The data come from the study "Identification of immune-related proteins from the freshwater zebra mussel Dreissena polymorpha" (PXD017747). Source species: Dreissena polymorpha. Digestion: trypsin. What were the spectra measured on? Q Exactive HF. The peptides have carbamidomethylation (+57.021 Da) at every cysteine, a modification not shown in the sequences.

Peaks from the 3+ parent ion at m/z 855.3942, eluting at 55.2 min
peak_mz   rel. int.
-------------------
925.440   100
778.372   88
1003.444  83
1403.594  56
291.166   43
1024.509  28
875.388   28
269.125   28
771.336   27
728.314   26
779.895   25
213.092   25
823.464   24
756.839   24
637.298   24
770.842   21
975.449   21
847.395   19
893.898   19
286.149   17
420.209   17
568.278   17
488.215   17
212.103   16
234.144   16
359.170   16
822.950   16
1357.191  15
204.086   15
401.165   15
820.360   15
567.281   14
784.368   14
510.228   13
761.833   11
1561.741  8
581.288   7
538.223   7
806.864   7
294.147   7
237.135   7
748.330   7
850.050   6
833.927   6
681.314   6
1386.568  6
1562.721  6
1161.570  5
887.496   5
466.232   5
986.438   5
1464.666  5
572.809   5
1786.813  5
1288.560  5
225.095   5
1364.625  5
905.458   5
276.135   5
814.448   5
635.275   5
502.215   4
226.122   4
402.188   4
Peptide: ERPNACFQPTSDHVFPNFEGSK
How sure: 98%
Modified residues: only the fixed ones; Molecular formula: C112H162N32O36S; Bond coverage: 16 of 21; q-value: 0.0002; Protein match: Carboxylic ester hydrolase (DPMN_140270, A0A9D4G7A5); Location: 89-110; Protein's organism: Dreissena polymorpha
Peaks accounted for:
- int. PN, 212.103
- y2, 234.144
- int. HV, 237.135
- b2-NH3, 269.125
- b5-NH3^2+, 276.135
- b2, 286.149
- y3, 291.166
- int. FPN, 359.170
- int. PTSD, 401.165
- y4, 420.209
- int. PNFE, 488.215
- b8^2+, 502.215
- int. PTSDH, 538.223
- y5, 567.281
- b5, 568.278
- y10^2+, 581.288
- int. PTSDHV, 637.298
- y6, 681.314
- b6, 728.314
- b13-H2O^2+, 761.833
- b13^2+, 770.842
- y7, 778.372
- b14^2+, 820.360
- b7, 875.388
- b15^2+, 893.898
- y8, 925.440
- a8, 975.449
- b8, 1003.444
- y9, 1024.509
- y10, 1161.570
- b11, 1288.560
- b12-NH3, 1386.568
- b12, 1403.594
- y13, 1464.666
- y14, 1561.741
- b15, 1786.813